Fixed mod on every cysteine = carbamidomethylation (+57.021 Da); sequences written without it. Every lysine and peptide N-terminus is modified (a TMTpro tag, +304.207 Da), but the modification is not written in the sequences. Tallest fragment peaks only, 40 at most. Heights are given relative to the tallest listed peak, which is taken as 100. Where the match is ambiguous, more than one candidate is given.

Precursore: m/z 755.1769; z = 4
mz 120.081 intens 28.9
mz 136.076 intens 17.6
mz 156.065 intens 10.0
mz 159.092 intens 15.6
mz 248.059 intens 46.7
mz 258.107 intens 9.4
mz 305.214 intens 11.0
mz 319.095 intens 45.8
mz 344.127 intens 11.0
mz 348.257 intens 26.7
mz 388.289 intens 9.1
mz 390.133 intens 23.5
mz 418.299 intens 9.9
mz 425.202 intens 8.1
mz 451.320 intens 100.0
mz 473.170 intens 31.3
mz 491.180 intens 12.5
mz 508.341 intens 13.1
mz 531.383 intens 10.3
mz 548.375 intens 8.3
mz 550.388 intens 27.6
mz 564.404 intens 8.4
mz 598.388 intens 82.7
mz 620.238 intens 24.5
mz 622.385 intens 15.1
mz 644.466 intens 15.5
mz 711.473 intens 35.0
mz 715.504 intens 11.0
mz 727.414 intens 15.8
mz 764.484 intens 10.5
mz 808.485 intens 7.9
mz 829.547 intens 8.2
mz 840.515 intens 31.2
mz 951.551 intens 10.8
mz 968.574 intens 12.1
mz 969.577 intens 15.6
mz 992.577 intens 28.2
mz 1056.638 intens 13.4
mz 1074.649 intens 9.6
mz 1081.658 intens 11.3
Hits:
1. LLLAGGTSGITSWLSTYPMDVVK, 0.90
Mods: only the fixed ones
Elemental formula: C126[13C]14H227N27[15N]4O39S
Mass error: -0.6 ppm
Intensity explained: 35%
Bond coverage: 10 of 22
Taxon: Rattus norvegicus
Observed mass: 3016.678 Da
Stretches of unproven order: T7-G9, I10-Y17, P18-M19, D20-V21
Fragment ions:
ion	m/z
imm. Y	136.076
imm. W	159.092
intact tag	305.214
int PMD	344.127
b1	418.299
y1	451.320
b2	531.383
y2	550.388
b3	644.466
b4	715.504
y4	764.484
b6	829.547
y6	992.577
b9-H2O	1056.638
b9	1074.649

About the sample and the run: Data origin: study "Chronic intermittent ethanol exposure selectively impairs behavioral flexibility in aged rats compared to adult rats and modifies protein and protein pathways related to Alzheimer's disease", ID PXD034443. The material is from Rattus norvegicus. The protease used was trypsin. Data acquired on Q Exactive HF.